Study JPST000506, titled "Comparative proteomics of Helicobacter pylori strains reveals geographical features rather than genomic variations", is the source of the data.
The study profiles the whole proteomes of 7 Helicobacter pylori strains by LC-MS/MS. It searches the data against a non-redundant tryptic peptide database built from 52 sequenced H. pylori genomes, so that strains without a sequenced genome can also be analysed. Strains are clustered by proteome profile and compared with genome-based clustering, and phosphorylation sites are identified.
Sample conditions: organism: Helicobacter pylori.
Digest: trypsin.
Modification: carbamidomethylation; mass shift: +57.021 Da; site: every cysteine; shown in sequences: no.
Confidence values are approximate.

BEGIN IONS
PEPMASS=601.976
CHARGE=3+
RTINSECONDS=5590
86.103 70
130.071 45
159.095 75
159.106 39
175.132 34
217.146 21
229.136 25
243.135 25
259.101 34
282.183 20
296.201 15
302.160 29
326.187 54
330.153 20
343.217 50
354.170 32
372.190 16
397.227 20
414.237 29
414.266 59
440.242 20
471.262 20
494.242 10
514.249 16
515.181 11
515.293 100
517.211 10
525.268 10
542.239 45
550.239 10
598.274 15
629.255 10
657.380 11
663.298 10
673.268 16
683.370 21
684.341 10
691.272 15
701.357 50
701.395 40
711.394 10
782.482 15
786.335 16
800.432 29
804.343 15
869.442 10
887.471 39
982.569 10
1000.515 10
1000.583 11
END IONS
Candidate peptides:
  EELMGMLLSVWTAPAR (confidence 99%)
Mods: none; Calculated monoisotopic mass: 1802.9059 Da; Share of listed intensity explained: 51%; Bonds covered: 10 of 15; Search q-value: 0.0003; Source protein: Large ribosomal subunit protein uL10 (rplJ, P56036); Protein positions: 133-148; Organism: Helicobacter pylori; Precursor neutral mass: 1802.906 Da; Stretches of unproven order: M4-M6, P14-R16
Labelled peaks: y2-NH3 = 229.136 | int(EL) = 243.135 | b2 = 259.101 | y3-NH3 = 326.187 | y3 = 343.217 | b3-H2O = 354.170 | b3 = 372.190 | y4-NH3 = 397.227 | y4 = 414.237 | y5 = 515.293 | b5-H2O = 542.239 | b6-H2O = 673.268 | y6-H2O = 683.370 | y6-NH3 = 684.341 | b6 = 691.272 | y6 = 701.357 | b7-H2O = 786.335 | y7 = 800.432 | b7 = 804.343 | y8-H2O = 869.442 | y8 = 887.471 | y9-H2O = 982.569 | y9 = 1000.583